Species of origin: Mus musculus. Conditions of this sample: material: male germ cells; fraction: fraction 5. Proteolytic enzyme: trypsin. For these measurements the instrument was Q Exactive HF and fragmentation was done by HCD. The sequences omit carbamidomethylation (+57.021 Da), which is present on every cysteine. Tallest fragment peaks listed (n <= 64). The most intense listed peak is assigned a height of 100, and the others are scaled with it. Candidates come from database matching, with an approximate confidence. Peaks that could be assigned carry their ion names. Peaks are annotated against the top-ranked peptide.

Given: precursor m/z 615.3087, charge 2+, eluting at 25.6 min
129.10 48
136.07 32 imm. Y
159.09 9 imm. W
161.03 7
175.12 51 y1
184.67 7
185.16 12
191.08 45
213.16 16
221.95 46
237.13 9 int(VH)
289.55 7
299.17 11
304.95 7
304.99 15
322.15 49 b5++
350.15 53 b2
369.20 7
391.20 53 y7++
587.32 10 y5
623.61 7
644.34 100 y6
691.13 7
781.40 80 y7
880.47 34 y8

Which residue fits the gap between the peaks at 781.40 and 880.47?
The spacing of 99.07 matches valine (V), whose residue mass is 99.07.

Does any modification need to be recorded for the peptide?
No, there is none to report.

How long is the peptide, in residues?
10 amino acid residues.

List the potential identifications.
YWVHGGQQVR
How sure: 99%

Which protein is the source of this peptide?
Biotin--protein ligase (Hlcs, Q920N2), residues 662 to 671.

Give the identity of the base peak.
m/z 644.34 corresponds to y6, i.e. the last 6 residues (GGQQVR), charge 1+.

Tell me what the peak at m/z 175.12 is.
At m/z 175.12 the ion is y1, which denotes the last residue (R), charge 1+.

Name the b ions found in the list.
b2 and b5.